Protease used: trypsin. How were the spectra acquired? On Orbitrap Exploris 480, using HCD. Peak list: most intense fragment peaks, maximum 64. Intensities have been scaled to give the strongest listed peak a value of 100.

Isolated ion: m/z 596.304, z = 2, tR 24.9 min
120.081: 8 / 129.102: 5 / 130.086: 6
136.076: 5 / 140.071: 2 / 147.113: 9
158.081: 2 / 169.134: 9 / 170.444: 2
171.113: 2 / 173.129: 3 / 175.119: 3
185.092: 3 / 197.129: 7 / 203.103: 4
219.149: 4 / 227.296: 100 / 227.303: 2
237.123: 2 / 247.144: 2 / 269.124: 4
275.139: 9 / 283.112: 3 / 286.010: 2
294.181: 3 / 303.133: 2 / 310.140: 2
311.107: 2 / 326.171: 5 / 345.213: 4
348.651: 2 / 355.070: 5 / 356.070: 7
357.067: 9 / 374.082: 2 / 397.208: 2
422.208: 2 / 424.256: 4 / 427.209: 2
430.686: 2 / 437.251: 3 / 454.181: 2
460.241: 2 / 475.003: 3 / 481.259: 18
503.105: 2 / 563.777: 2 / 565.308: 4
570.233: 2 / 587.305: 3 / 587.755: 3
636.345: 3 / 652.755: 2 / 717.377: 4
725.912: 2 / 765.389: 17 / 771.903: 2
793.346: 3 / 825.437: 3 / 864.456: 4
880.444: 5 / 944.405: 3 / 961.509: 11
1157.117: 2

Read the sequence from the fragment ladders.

The 2+ precursor ion, m/z 596.304, has neutral mass 1190.593 Da.

Start at 19.018 (water plus a proton) and follow the y series from the C-terminus:
y1 175.119: +156.101 = R
y3 437.251: +262.132 = possibly V + Y
y4 565.308: +128.057 = Q
y5 636.345: +71.037 = A
y6 765.389: +129.044 = E
y7 864.456: +99.067 = V
y8 961.509: +97.053 = P
How far from the last y ion to MH+? 230.09 = possibly E + T, or M + V

What the steps support is (230.09 Da)PVEAQ(262.132 Da)R; they leave the rest open.

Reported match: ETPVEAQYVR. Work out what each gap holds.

- ET: calculated 230.090, observed 230.09
- YV: calculated 262.132, observed 262.132
Whole peptide: calculated 1190.593 Da, measured 1190.593.

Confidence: 0.99
Assigned peaks:
m/z 136.076: immonium Y
m/z 175.119: y1
m/z 203.103: a2
m/z 310.140: b3-H2O
m/z 326.171: internal PVE
m/z 397.208: internal PVEA
m/z 437.251: y3
m/z 481.259: y8^2
m/z 565.308: y4
m/z 636.345: y5
m/z 765.389: y6
m/z 864.456: y7
m/z 961.509: y8